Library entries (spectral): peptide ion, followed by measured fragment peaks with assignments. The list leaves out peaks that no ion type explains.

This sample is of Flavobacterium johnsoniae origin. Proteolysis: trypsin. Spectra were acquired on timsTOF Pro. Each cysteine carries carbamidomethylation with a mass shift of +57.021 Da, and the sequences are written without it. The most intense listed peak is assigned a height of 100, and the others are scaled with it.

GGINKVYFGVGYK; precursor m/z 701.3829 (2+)
367.197;5[y3] 452.261;3[b5-H2O] 453.248;2[b5-NH3]
523.291;5[y5] 541.347;2[a6] 569.347;2[b6]
670.352;6[y6] 692.873;4[precursor-NH3 2+] 732.398;2[b7]
833.418;19[y7] 919.468;2[b9-NH3] 932.500;12[y8]
1035.558;2[b10] 1060.569;4[y9] 1401.752;100[precursor]
Certainty: high